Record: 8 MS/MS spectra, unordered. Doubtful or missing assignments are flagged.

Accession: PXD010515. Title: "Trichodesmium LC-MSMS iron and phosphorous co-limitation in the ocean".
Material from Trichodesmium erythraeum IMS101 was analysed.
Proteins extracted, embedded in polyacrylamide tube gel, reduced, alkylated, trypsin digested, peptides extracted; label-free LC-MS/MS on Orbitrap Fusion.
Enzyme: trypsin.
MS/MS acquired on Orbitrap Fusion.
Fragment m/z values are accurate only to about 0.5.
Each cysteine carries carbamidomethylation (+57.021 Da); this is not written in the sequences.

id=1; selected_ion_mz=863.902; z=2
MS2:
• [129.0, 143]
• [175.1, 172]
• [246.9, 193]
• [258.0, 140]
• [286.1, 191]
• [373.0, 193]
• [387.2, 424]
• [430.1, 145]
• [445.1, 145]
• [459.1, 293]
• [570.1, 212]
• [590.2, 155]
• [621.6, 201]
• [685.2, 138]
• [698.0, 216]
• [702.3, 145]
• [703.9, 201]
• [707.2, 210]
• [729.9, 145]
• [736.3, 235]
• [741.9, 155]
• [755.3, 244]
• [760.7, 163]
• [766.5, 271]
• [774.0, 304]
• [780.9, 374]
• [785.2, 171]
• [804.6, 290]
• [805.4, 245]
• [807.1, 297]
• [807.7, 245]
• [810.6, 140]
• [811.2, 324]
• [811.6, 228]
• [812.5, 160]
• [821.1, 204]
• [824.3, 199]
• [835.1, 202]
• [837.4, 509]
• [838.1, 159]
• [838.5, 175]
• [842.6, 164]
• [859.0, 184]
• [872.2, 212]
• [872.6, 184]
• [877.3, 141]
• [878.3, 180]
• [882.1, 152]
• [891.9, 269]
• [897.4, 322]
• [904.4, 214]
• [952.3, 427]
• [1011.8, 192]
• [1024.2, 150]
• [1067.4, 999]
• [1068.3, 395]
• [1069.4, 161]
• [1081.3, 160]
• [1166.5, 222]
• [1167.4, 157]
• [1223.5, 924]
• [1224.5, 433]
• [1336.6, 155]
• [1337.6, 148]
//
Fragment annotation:
m/z 175.1: y1
m/z 387.2: y3
m/z 736.3: y6
m/z 837.4: y7
m/z 952.3: y8
m/z 1067.4: y9
m/z 1166.5: y10
m/z 1223.5: y11
m/z 1336.6: y12
m/z 258.0: b3-H2O
m/z 373.0: b4-H2O
m/z 872.2: b9-H2O
m/z 1068.3: y9 13C
m/z 1167.4: y10 13C
m/z 1224.5: y11 13C
m/z 1337.6: y12 13C
Suggested sequence: GSMDLGVN(deam)DTSFDLVR [secure, 99%]
Residues the ladder does not order: G1-D4, S11-D13, L14-V15

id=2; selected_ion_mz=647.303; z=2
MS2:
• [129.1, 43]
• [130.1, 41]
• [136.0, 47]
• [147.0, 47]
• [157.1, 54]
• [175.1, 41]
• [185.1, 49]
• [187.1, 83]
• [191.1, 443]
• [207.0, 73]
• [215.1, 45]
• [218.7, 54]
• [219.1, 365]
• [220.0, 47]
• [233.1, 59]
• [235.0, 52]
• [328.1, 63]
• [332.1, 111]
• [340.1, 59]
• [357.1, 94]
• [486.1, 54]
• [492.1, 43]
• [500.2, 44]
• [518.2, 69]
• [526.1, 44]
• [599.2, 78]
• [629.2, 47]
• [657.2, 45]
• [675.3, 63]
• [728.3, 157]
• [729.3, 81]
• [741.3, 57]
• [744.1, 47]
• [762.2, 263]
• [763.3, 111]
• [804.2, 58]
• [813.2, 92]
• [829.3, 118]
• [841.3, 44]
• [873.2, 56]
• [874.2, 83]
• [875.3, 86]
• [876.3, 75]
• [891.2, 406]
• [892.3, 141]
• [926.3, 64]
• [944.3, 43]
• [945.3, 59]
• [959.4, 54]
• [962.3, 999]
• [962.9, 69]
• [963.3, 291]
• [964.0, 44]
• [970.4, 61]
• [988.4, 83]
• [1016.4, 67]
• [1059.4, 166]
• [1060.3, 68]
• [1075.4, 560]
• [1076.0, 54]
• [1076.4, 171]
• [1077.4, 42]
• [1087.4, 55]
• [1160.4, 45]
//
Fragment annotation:
m/z 207.0: y2
m/z 486.1: y5
m/z 599.2: y6
m/z 762.2: y7
m/z 891.2: y8
m/z 962.3: y9
m/z 1075.4: y10
m/z 219.1: b2
m/z 332.1: b3
m/z 959.4: b8
m/z 1016.4: b9
m/z 1087.4: b10
m/z 873.2: y8-H2O
m/z 944.3: y9-H2O
m/z 191.1: a2
m/z 988.4: a9
m/z 1059.4: a10
m/z 1160.4: a11
m/z 136.0: imm. Y
m/z 763.3: y7 13C
m/z 892.3: y8 13C
Suggested sequence: AFIAEYIEGATS, carrying a sodium ion in place of a proton (+21.982 Da) at an undetermined site [probable, 90%]

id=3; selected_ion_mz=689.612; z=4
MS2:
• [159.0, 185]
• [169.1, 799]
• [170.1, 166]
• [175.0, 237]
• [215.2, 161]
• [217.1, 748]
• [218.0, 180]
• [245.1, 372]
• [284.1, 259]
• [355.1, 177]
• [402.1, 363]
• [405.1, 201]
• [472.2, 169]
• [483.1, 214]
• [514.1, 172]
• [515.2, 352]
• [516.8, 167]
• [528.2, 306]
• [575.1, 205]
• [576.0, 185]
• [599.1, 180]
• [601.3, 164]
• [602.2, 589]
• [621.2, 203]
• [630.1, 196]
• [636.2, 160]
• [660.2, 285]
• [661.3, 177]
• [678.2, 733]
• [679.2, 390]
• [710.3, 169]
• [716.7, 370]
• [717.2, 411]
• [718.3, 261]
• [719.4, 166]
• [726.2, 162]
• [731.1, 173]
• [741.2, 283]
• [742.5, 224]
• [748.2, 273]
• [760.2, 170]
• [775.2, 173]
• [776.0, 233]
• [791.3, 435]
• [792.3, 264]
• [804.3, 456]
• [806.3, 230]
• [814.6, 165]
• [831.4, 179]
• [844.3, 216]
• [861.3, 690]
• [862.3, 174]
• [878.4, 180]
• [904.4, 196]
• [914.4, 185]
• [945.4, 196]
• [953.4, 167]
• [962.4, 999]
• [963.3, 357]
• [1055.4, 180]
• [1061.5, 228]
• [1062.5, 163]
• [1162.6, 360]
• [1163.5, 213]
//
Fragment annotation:
m/z 175.0: y1
m/z 402.1: y3
m/z 515.2: y4
m/z 602.2: y5
m/z 804.3: y7
m/z 861.3: y8
m/z 962.4: y9
m/z 1061.5: y10
m/z 575.1: y15(3+)
m/z 245.1: b2
m/z 528.2: b5
m/z 483.1: b13(3+)
m/z 217.1: a2
m/z 1162.6: y11 or b11
m/z 862.3: y8 13C
m/z 963.3: y9 13C
m/z 1062.5: y10 13C
Suggested sequence: LMLGILASHPEHFFTVTGDSSLVQR [secure, 98%]
Residues the ladder does not order: L1-M2, L3-I5, L6-P10, E11-F13, F14-T15, D19-S20, V23-Q24

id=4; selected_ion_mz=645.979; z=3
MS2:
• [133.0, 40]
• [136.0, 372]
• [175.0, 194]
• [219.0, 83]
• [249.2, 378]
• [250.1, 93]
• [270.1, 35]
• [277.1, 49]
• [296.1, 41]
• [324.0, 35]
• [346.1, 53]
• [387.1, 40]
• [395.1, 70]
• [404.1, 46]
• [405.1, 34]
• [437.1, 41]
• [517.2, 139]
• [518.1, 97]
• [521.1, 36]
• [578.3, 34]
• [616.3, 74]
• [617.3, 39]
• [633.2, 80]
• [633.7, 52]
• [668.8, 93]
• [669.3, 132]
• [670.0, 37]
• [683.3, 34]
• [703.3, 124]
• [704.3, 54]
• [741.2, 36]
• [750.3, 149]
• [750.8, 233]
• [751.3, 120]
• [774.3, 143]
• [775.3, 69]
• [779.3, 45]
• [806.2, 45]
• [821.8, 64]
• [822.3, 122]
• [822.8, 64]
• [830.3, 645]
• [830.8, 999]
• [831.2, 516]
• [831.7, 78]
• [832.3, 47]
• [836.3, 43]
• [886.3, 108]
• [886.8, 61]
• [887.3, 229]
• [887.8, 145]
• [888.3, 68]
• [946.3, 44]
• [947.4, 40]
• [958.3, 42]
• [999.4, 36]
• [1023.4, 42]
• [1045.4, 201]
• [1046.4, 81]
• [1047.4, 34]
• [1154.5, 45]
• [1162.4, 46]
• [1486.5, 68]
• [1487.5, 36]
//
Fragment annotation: no ion series assigned
Suggested sequence: no confident match

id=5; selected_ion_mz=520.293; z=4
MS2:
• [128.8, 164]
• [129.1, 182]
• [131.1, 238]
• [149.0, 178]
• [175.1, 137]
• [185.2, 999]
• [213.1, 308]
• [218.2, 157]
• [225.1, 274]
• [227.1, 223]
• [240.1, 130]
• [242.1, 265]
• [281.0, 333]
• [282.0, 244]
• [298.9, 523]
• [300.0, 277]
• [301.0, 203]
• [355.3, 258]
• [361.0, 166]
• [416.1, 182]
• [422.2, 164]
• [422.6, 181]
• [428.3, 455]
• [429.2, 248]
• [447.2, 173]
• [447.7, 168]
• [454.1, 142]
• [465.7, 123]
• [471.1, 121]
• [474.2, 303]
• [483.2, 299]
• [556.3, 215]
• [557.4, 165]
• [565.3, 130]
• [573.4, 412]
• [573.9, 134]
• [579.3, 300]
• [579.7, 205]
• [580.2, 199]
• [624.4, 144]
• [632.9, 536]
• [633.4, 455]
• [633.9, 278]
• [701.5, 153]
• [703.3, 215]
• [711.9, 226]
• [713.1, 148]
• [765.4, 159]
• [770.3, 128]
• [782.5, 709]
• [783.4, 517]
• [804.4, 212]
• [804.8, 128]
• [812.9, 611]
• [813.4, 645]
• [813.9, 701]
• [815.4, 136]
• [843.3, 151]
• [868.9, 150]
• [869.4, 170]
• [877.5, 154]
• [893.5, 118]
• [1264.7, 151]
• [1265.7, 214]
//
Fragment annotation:
m/z 218.2: y2
m/z 428.3: y4
m/z 556.3: y5
m/z 782.5: y7
m/z 1264.7: y11
m/z 632.9: y11(2+)
m/z 422.6: y11(3+)
m/z 711.9: y13(2+)
m/z 812.9: y15(2+)
m/z 213.1: b2
m/z 454.1: b4
m/z 129.1: y1-H2O
m/z 765.4: y7-NH3
m/z 185.2: a2
m/z 893.5: y8-NH3 or b9-H2O
Suggested sequence: LVLQSDGTPEKQPEKPIAK [secure, 99%]
Residues the ladder does not order: L1-V2, L3-Q4, S5-D6, G7-T8, P9-Q12, P13-E14, P16-I17, A18-K19

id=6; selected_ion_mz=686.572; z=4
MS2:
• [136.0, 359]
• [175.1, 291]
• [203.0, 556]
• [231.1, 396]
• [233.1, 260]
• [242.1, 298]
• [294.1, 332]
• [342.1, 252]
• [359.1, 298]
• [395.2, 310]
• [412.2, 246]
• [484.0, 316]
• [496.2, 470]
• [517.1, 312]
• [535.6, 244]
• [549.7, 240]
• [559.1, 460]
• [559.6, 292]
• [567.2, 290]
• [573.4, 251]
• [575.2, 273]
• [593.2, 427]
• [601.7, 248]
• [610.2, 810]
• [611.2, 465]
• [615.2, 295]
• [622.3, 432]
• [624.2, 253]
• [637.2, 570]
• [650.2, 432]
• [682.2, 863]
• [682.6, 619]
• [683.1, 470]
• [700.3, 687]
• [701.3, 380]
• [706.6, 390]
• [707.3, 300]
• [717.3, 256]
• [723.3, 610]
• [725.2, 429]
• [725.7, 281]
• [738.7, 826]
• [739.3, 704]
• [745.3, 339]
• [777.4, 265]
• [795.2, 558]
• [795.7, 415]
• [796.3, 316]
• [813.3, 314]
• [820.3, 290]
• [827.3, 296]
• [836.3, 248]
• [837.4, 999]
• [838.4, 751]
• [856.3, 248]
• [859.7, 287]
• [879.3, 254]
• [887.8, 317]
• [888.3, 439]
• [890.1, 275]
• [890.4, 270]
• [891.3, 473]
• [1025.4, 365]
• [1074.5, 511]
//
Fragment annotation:
m/z 294.1: y2
m/z 395.2: y3
m/z 496.2: y4
m/z 610.2: y5
m/z 723.3: y6
m/z 837.4: y7
m/z 1025.4: y9
m/z 717.3: y18(3+)
m/z 231.1: b2
m/z 359.1: b3
m/z 593.2: b5
m/z 738.7: b12(2+)
m/z 795.2: b13(2+)
m/z 859.7: b14(2+)
m/z 573.4: b14(3+)
m/z 888.3: b15(2+)
m/z 820.3: y7-NH3
m/z 342.1: b3-NH3
m/z 575.2: b5-H2O
m/z 203.0: a2
m/z 879.3: b15-NH3(2+) or b15-H2O(2+)
m/z 136.0: imm. Y
Suggested sequence: TEQYAAHM(ox)YHDLLQGMNINTTFK via the M+1 peak [secure, 98%]
Residues the ladder does not order: T1-E2, Y4-A5, A6-L12, F22-K23

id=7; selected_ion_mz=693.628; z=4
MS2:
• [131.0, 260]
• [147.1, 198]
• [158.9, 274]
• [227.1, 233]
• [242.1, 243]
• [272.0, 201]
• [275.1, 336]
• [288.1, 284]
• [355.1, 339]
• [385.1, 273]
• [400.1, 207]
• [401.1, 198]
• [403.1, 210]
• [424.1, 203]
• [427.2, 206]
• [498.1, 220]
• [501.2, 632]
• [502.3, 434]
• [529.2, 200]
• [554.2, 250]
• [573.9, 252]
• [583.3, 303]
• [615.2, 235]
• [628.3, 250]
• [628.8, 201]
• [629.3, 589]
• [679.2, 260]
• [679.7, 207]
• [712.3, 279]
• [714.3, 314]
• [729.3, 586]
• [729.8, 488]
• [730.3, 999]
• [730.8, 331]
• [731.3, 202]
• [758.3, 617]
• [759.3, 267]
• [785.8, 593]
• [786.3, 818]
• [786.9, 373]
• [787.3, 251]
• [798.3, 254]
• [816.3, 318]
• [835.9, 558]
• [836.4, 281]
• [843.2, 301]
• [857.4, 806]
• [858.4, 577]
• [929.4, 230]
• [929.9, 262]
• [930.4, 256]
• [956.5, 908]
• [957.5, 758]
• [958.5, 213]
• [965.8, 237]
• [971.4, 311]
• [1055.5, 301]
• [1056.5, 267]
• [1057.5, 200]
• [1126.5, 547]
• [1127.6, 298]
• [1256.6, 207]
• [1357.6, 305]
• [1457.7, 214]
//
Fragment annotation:
m/z 147.1: y1
m/z 275.1: y2
m/z 501.2: y4
m/z 629.3: y5
m/z 758.3: y6
m/z 857.4: y7
m/z 956.5: y8
m/z 1055.5: y9
m/z 1126.5: y10
m/z 628.3: y11(2+)
m/z 1457.7: y13
m/z 729.3: y13(2+)
m/z 786.3: y14(2+)
m/z 835.9: y15(2+)
m/z 929.9: y17(2+)
m/z 158.9: b2
m/z 272.0: b3
m/z 400.1: b4
m/z 730.3: b8
m/z 843.2: b9
m/z 971.4: b11
m/z 498.1: b5-NH3
m/z 712.3: b8-H2O
m/z 131.0: a2
m/z 615.2: a7
m/z 759.3: y6 13C
m/z 1127.6: y10 13C
Suggested sequence: SALQN(deam)AGSIAGMVLTTEAVVVEKPEKK [uncertain, 40%]; or SALQ(deam)NAGSIAGMVLTTEAVVVEKPEKK [outside chance, 10%]
Positional isomers that this scan does not fully resolve.

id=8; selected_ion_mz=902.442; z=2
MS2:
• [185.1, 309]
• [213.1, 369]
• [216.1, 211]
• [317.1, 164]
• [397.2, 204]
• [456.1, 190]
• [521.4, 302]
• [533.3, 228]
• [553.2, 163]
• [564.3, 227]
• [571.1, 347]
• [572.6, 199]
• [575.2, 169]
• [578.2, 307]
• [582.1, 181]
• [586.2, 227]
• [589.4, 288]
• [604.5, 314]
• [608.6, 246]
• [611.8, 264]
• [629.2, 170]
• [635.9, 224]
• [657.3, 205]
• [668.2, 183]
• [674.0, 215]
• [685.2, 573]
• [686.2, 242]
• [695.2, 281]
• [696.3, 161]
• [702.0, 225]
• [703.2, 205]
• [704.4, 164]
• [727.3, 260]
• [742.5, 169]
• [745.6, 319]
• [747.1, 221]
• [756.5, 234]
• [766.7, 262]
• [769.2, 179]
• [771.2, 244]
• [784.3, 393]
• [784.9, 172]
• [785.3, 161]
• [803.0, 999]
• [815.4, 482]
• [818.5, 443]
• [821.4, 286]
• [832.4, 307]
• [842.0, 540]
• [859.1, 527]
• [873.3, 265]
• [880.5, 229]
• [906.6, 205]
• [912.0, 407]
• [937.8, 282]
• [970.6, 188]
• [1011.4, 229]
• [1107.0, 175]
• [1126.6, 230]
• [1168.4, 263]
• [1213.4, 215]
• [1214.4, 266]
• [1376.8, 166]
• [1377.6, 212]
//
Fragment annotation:
m/z 397.2: y3
m/z 571.1: y5
m/z 685.2: y6
m/z 784.3: y7
m/z 1011.4: y9
m/z 1126.6: y10
m/z 1213.4: y11
m/z 1376.8: y12
m/z 213.1: b2
m/z 216.1: y2-H2O
m/z 553.2: y5-H2O
m/z 668.2: y6-NH3
m/z 185.1: a2
m/z 686.2: y6 13C
Suggested sequence: VLSQYSDNLVNSSYSK [secure, 99%]
Residues the ladder does not order: V1-L2, S3-Q4, N8-L9, Y14-K16